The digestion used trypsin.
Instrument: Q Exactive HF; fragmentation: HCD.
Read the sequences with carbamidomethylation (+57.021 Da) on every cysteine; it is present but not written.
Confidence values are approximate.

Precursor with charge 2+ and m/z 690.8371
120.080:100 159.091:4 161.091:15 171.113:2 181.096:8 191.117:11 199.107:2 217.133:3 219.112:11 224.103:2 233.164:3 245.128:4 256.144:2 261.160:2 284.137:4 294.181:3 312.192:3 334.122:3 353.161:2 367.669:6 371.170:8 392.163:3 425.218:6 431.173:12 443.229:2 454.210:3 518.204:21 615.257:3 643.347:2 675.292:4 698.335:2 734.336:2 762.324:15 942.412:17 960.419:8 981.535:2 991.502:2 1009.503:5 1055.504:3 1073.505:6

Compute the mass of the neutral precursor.
The neutral mass is 1379.660 Da, from (m/z − 1.00728) × 2.

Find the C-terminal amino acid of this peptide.
A (alanine).

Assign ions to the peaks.
161.091	y2 +AA
371.170	b3 +SPW
518.204	b4 +M(+15.99)
615.257	b5 +P
762.324	b6 +F
960.419	b8 +PT
1073.505	b9 +L
353.161	b3-H2O
454.210	b4-CH4SO
942.412	b8-H2O
1009.503	b9-CH4SO
1055.504	b9-H2O
171.113	internal PT-CO
181.096	internal PT-H2O
191.117	internal FA-CO
199.107	internal PT
217.133	internal PF-CO
219.112	internal FA
233.164	internal LF-CO
245.128	internal PF
256.144	internal PW-CO
261.160	internal LF
284.137	internal PW
294.181	internal PTL-H2O
312.192	internal PTL
334.122	internal WM(+15.99)
392.163	internal M(+15.99)PF
431.173	internal PWM(+15.99)
443.229	internal PFPT
675.292	internal PWM(+15.99)PF
120.080	F immonium
159.091	W immonium

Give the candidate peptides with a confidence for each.
SPWM(+15.99)PFPTLFAA
Confidence in the match: near certain